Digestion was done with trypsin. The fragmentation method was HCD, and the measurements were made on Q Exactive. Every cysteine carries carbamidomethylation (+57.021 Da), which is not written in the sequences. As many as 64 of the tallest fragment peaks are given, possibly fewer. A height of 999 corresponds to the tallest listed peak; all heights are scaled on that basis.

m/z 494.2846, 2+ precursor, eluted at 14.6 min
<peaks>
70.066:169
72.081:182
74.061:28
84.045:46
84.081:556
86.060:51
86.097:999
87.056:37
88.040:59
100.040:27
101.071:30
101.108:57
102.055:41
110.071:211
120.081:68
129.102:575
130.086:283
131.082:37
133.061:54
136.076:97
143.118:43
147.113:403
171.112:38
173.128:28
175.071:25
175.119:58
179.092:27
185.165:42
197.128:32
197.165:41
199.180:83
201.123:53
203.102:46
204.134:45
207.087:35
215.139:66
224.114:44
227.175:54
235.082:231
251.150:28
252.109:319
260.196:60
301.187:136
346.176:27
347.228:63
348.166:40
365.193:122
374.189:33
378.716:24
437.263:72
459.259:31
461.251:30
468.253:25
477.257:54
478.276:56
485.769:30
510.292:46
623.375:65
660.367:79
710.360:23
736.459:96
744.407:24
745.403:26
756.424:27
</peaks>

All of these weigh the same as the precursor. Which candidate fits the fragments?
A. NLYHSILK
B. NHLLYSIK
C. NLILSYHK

Option B, NHLLYSIK. b and y ion matches: 3 for A, 10 for B and 2 for C.

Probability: 0.99
Labelled peaks: 84.081 = imm K-NH3; 86.097 = imm L/I; 87.056 = a1+; 101.108 = imm K; 110.071 = imm H; 129.102 = y1-H2O+; 130.086 = y1-NH3+; 136.076 = imm Y; 147.113 = y1+; 173.128 = int SI-CO; 199.180 = int LL-CO; 201.123 = int SI; 224.114 = a2+; 227.175 = int LL; 235.082 = b2-NH3+; 251.150 = int HL; 252.109 = b2+; 260.196 = y2+; 347.228 = y3+; 348.166 = b3-NH3+; 365.193 = b3+; 437.263 = y7++; 461.251 = b4-NH3+; 478.276 = b4+; 485.769 = precursor-NH3++; 510.292 = y4+; 623.375 = y5+; 710.360 = b6-H2O+; 736.459 = y6+